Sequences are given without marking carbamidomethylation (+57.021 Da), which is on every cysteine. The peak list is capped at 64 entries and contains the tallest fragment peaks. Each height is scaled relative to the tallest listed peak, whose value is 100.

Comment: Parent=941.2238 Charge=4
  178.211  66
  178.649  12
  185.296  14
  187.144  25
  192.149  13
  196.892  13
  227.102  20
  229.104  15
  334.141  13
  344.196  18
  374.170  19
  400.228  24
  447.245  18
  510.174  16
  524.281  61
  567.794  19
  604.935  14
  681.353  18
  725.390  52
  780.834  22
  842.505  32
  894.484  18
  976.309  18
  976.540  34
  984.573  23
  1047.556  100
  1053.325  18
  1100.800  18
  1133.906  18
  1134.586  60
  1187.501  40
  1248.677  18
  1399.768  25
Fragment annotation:
400.23,y3
725.39,y6
447.25,y8^2
1047.56,y10
524.28,y10^2
1134.59,y11
567.79,y11^2
1187.50,b12
227.10,int PE
374.17,int PEF
Suggested sequence: GVANDPNQNGGYPEFLASVVGANGSVISPGPAPLDQPR
Reliability: 60%
Precursor neutral mass: 3760.866 Da

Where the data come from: Organism: Mycolicibacterium smegmatis. Sample conditions: material: cells; genotype: ApeB-FLAG; treatment: anhydrotetracycline induction; dose: 10 ng/mL anhydrotetracycline; time: stationary phase (24 h); medium: Middlebrook 7H9 with 0.2% glycerol and 0.05% Tween 80; extract: anti-FLAG immunoprecipitation eluate. Protease: trypsin. Run on Orbitrap Fusion Lumos, fragmented with HCD.